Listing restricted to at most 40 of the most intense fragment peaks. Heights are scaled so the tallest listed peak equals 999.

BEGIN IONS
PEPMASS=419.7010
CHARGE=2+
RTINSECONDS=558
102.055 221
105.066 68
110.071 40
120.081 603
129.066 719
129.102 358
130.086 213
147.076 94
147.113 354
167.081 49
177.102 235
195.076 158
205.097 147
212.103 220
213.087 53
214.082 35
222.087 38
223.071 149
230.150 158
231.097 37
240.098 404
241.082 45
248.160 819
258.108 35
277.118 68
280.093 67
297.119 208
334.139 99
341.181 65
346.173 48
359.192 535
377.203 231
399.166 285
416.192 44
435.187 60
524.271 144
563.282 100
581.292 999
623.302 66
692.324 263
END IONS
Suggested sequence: EQGFETK
Match confidence: 0.99
Next best: n/a
Calculated mass: 837.3868 Da | Intensity explained: 75% | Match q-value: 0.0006 | Protein: Adenosine kinase (ADK, P55263) | Location: 250-256 | Organism: Homo sapiens | Residues the ladder does not order: E1-Q2
Identified fragments:
- y1+, 147.113
- y2+, 248.160
- y3+, 377.203
- y4+, 524.271
- y5+, 581.292
- b2+, 258.108
- y1-H2O+, 129.102
- y1-NH3+, 130.086
- y2-H2O+, 230.150
- y3-H2O+, 359.192
- y5-H2O+, 563.282
- y6-NH3+, 692.324
- y6-H2O++, 346.173
- b2-H2O+, 240.098
- b2-NH3+, 241.082
- b3-H2O+, 297.119
- a1+, 102.055
- internal GF-CO, 177.102
- internal GF, 205.097
- internal ET-H2O, 213.087
- internal ET, 231.097
- internal FE, 277.118
- internal GFE, 334.139
- internal GFET, 435.187
- imm. F, 120.081

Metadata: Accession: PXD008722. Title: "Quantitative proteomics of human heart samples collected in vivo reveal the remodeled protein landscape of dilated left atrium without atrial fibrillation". Biological source: Homo sapiens. Conditions of this sample: material: right atrium biopsy; clinical group: mitral valve regurgitation; fraction: 5. The enzyme used for digestion was trypsin. Instrument: Q Exactive (fragmentation by HCD).